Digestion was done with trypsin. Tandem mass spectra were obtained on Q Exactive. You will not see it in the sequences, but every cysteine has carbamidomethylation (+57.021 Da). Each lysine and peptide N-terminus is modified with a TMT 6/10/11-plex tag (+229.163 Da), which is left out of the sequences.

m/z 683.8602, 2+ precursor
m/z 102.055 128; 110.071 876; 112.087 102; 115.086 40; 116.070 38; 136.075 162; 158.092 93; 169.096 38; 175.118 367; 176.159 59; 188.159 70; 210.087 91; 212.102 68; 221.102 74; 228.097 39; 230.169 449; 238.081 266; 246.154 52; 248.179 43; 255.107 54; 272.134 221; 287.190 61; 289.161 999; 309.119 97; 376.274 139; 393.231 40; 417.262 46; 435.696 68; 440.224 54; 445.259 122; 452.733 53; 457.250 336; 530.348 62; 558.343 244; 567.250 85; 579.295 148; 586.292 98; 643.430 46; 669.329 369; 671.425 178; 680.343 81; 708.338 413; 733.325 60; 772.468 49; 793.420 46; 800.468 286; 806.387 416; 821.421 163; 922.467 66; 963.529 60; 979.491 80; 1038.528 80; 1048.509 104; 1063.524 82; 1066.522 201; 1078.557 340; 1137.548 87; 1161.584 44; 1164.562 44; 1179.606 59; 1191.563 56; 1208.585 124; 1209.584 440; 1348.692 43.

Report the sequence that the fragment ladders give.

Precursor m/z 683.8602 at 2+ works out to 1365.706 Da neutral mass.

y series read C-terminus first; origin at water plus a proton (19.018):
y1 175.118: +156.100 = R
y2 289.161: +114.043 = N
y4 567.250: +278.089 = a gap that fits D + Y, or F + M, or M + M(+15.99) (order open)
y? 922.467: +355.217 = an unread stretch
End of the y ladder to MH+: 444.25 = a gap that fits N + T, or Q + S, after taking off the terminal +229.16 (order open)

The b series is read from the N-terminus and starts from a proton (1.007):
b1 287.190: +286.183 = G with the terminal +229.16
b3 445.259: +158.069 = a gap that fits A + S, or G + T (order open)
b4 558.343: +113.084 = L/I
b5 671.425: +113.082 = L/I
b6 800.468: +129.043 = E
b7 963.529: +163.061 = Y
b8 1078.557: +115.028 = D
The last b ion falls 270.15 short of MH+ minus water, which corresponds to a gap that fits N + R (order open)

What the steps support is G<158.069>LLEYDNR; they leave the rest open. Any L could be I.

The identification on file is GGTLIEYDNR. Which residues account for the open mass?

GT weighs 158.069, for the gap of 158.069.
Whole peptide: calculated 1365.709 Da, measured 1365.706.

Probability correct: 99%
Peak labels: immonium E at 102.055, immonium R-NH3 at 112.087, immonium Y at 136.075, y1-NH3+ at 158.092, y1+ at 175.118, cleaved tag at 230.169, y2-NH3+ at 272.134, b1+ at 287.190, y2+ at 289.161, a3+ at 417.262, b3+ at 445.259, y7-H2O++ at 452.733, a4+ at 530.348, b4+ at 558.343, y4+ at 567.250, a5+ at 643.430, b5+ at 671.425, a6+ at 772.468, b6+ at 800.468, y7+ at 922.467, b7+ at 963.529, b8+ at 1078.557